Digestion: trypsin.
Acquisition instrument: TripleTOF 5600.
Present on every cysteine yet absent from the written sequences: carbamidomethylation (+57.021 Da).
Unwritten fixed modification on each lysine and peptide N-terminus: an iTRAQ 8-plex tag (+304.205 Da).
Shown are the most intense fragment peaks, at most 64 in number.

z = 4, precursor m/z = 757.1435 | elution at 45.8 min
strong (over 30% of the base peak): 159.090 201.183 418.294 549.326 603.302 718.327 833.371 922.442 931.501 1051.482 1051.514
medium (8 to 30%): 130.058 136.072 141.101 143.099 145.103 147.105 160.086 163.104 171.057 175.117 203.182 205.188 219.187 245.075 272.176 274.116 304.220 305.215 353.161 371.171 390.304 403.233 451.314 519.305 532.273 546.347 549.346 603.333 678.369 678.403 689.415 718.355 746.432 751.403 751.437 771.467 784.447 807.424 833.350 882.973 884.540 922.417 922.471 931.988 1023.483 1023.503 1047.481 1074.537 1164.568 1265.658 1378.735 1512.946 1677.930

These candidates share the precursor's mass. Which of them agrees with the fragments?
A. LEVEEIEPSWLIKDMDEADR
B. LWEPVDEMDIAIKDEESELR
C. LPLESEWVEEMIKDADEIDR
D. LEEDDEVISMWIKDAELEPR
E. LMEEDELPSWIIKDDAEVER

E fits best. Matching the b and y ions to the spectrum gives 2 for A, 2 for B, 8 for C, 3 for D and 19 for E.

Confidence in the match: near certain, 99%
Interpreted peaks:
175.12	y1
403.23	y3
532.27	y4
603.30	y5
718.33	y6
833.37	y7
1265.66	y8
1378.74	y9
746.43	y10^2
1677.93	y11
882.97	y12^2
931.50	y13^2
418.29	b1
549.35	b2
678.37	b3
807.42	b4
922.44	b5
1051.48	b6
1164.57	b7
390.30	a1
245.08	internal ED
274.12	internal SW
353.16	internal PSW-H2O
371.17	internal PSW
159.09	immonium W